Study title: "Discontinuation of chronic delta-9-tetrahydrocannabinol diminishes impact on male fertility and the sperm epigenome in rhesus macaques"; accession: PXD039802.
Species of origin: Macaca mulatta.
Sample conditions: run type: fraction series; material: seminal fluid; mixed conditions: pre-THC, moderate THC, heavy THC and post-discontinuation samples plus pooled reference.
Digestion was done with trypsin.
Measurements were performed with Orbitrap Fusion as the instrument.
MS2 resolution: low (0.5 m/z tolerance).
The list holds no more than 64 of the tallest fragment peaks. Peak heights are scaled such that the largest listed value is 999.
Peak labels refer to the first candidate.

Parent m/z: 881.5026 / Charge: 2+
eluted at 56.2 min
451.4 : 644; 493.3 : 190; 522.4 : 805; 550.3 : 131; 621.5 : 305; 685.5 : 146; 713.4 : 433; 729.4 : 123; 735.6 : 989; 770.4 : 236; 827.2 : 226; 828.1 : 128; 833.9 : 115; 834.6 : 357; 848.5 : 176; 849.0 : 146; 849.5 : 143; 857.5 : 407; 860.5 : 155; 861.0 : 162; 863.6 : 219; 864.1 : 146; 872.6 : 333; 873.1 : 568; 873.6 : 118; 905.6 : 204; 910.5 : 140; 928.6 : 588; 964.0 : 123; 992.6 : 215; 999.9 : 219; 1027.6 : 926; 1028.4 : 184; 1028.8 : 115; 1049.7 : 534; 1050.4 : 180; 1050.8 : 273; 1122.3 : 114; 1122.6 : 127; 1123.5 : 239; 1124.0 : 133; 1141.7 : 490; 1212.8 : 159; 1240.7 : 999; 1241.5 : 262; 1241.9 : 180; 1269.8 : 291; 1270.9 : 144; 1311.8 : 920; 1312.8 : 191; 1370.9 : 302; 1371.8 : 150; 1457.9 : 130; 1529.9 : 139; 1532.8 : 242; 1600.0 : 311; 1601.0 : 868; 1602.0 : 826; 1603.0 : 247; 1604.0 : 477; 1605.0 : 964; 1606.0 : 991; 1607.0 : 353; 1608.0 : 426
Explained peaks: 451.4 [y1], 621.5 [y3], 735.6 [y4], 834.6 [y5], 905.6 [y6], 992.6 [y7], 1049.7 [y8], 1212.8 [y9], 1269.8 [y10], 1370.9 [y11], 493.3 [b2], 550.3 [b3], 713.4 [b4], 770.4 [b5], 857.5 [b6], 928.6 [b7], 1027.6 [b8], 1141.7 [b9], 1240.7 [b10], 1311.8 [b11], 910.5 [b7-H2O], 685.5 [a4], 522.4 [a3 or y2], 872.6 [parent-H2O^2+], 1241.5 [b10 isotope], 1270.9 [y10 isotope], 1312.8 [b11 isotope], 1371.8 [y11 isotope]
Rank 1: [TMTpro]-STGYGSAVNVAK[TMTpro], probability 0.99
Chemical formula: C65[13C]14H130N16[15N]4O24; Calculated monoisotopic mass: 1760.9918 Da; Precursor error: -0.7 ppm; Matched intensity: 53%; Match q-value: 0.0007; Neutral mass: 1760.991 Da